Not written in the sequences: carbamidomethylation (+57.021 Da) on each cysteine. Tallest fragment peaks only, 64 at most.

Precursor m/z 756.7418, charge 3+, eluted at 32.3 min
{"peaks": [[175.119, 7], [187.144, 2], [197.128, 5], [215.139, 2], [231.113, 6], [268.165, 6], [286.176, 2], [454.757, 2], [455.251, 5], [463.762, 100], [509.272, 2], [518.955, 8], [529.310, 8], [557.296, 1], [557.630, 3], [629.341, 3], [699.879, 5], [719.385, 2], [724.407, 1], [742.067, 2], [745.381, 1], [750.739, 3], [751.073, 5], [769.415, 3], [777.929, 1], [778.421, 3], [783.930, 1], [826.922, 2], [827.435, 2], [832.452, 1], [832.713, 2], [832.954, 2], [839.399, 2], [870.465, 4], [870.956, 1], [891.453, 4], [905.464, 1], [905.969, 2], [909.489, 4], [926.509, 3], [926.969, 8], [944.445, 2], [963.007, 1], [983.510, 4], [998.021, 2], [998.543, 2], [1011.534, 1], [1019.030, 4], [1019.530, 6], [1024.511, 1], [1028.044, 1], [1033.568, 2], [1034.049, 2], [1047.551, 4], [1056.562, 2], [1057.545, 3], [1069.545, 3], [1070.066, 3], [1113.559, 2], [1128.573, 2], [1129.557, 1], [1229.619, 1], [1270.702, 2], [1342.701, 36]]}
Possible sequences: {"LTALAEDRPLFDGPSRPSVAR": "90%"}
Molecular formula: C99H162N30O31
Calculated monoisotopic mass: 2267.2022 Da
Precursor error: +0.6 ppm
Bonds covered: 7 of 20
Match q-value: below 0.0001
Protein: Pre-mRNA cleavage complex 2 protein Pcf11 (PCF11, O94913)
Protein's organism: Homo sapiens
Observed mass: 2267.204 Da
Residues the ladder does not order: L1-T2, L4-D7, P9-D12, G13-R16, P17-A20
Fragment ions: y1 (175.119); y5 (529.310); y9 (926.509); y9 2+ (463.762); y13 2+ (699.879); y14 2+ (777.929); b2 (215.139); b3 (286.176); b8 (870.465); b12 (1342.701); b20 2+ (1047.551); y9-NH3 (909.489); y9-H2O 2+ (454.757); y9-NH3 2+ (455.251); y10-NH3 (1024.511); y14-NH3 2+ (769.415); y15-NH3 2+ (826.922); y16-NH3 2+ (891.453); y17-NH3 2+ (926.969); y18-NH3 2+ (983.510); y19-NH3 2+ (1019.030); y20-NH3 2+ (1069.545); b2-H2O (197.128); b3-H2O (268.165); a2 (187.144); p-H2O 3+ (750.739); p-NH3 3+ (751.073); y19-NH3 2+ iso1 (1019.530)

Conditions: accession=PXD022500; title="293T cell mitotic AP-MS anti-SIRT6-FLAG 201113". The sample derives from Homo sapiens. Sample details: strain: HEK293T; material: cells; treatment: paclitaxel (mitotic arrest); time: mitosis; medium: DMEM with 10% fetal bovine serum; extract: anti-FLAG immunoprecipitation, in-gel digest. Cleaved with trypsin. Mass spectrometer: Q Exactive HF. Fragmentation method: HCD.